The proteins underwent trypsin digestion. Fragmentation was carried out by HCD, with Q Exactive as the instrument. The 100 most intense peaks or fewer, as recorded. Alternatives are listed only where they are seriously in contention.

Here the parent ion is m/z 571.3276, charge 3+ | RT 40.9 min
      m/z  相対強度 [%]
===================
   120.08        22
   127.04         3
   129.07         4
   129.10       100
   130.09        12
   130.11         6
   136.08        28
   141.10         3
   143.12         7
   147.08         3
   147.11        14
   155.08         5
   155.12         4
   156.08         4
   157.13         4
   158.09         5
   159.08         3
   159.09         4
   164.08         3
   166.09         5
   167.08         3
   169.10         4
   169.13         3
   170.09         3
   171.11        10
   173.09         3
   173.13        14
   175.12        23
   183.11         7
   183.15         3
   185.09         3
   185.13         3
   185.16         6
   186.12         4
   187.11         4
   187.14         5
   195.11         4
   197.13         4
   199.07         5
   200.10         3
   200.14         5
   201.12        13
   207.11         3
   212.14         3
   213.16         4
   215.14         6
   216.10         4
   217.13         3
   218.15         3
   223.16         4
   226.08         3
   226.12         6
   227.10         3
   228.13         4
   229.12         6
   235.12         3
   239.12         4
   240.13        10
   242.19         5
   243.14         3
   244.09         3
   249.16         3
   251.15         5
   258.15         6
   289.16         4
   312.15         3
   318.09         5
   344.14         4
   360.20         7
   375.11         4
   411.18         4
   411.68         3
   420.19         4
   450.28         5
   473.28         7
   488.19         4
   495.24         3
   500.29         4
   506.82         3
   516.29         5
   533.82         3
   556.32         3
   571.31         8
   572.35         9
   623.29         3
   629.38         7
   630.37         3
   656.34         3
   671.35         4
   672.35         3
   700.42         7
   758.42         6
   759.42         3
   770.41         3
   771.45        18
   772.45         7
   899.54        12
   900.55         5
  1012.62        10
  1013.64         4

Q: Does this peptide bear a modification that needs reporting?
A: No, none.

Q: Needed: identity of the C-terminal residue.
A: R, that is, arginine.

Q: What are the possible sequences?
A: LGSDDLVIKAQVLAGGR
Est. probability: 99%
Also possible: n/a

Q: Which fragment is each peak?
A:
- 143.12: a2
- 158.09: y1-NH3
- 171.11: b2
- 175.12: y1
- 240.13: b3-H2O
- 258.15: b3
- 289.16: y3
- 318.09: internal SDD
- 344.14: internal DDL
- 360.20: y4
- 375.11: internal GSDD
- 450.28: y9++
- 473.28: y5
- 488.19: b5
- 506.82: y10++
- 700.42: y7
- 771.45: y8
- 772.45: y8 13C
- 899.54: y9
- 900.55: y9 13C
- 1012.62: y10
- 1013.64: y10 13C

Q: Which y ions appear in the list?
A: y1, y3, y4, y5, y7, y8, y9 and y10.

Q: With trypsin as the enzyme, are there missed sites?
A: 1 left uncut: after K9.